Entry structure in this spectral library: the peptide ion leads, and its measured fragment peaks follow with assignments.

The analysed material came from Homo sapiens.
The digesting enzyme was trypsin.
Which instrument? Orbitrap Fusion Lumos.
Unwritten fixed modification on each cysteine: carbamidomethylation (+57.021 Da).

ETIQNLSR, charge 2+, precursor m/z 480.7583
101.071 15 imm(Q)
110.071 62
120.081 19
129.102 64
130.086 14
136.076 16
140.070 17
147.112 28
169.134 15
175.118 36 y1
185.092 23
187.143 25
203.101 12 a2
213.087 27 b2-18
226.118 11
231.097 14 b2
242.147 11
251.149 12
262.151 34 y2
274.185 16
285.101 12
300.168 15 y5-18^2
308.159 13
343.198 18 internal TIQ
375.236 18 y3
471.267 19 y4-18
471.769 26
489.278 83 y4
563.296 25
600.311 38 y5-17
617.337 100 y5
628.309 19
632.348 44
676.375 16
686.389 17
730.420 62 y6
746.393 26
759.414 21
823.418 18
857.428 16
Match confidence: 99%

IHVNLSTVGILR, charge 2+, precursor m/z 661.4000
120.080 18
129.102 20
136.075 10
147.112 12
166.061 29
169.133 12
175.119 17 y1
209.139 9 internal HV-28
211.144 7
217.136 14
223.155 13 a2
226.118 16
234.123 22
237.134 7 internal HV
244.166 7
251.150 76 b2
258.144 12 internal TVG
275.171 6
324.226 6
339.204 8
350.218 21 b3
428.250 14
433.253 6
464.261 10 b4
594.318 6
595.328 7
596.343 6 y11-17^2
604.860 28 y11^2
613.369 11
614.369 16
707.407 15
708.411 25
724.367 13
737.394 7
745.457 26 y7
858.542 13 y8
933.521 15
972.582 71 y9
1071.650 100 y10
1076.573 13
Match confidence: 99%

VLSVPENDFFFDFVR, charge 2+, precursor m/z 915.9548
159.113 4
169.134 1 internal VP-28
175.118 5 y1
178.216 6
183.112 2 internal LS-18
185.164 25 a2
197.128 1 internal VP
199.107 5 internal PE-28
200.139 1
201.122 3 internal LS
213.159 22 b2
227.102 7 internal PE
282.181 48 b3-18
300.192 19 b3
341.146 4 internal PEN
353.255 4
381.251 6 b4-18
410.167 2
421.256 13 y3
456.175 5 internal PEND
536.282 3 y4
603.244 2 internal PENDF
683.348 5 y5
707.822 2 y11-18^2
716.831 14 y11^2
750.319 2
830.421 9 y6
977.488 16 y7
1012.385 2
1092.511 6 y8
1206.557 18 y9
1218.575 1
1317.592 2 y10-18
1335.602 8 y10
1414.622 2
1415.633 4 y11-17
1432.652 100 y11
1531.720 2 y12
1602.756 2
1618.756 13 y13
Match confidence: 99%

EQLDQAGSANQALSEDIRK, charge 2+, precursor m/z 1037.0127
172.803 15
178.646 16
203.011 16
240.097 33 b2-18
258.109 39 b2
299.638 16
321.194 17
332.193 34
353.182 27 b3-18
416.298 49 y3
445.278 29
516.317 23
573.339 47
592.271 37
705.361 23
726.357 19
747.404 29 y6
860.491 35 y7
931.521 24 y8
973.513 20
1018.525 32
1019.524 46
1028.011 21 prec-18^2
1173.612 44 y10
1244.641 33 y11
1327.613 22
1331.691 35 y12
1388.713 100 y13
1459.757 54 y14
1460.780 28
1587.839 30 y15
1702.877 20
Match confidence: 99%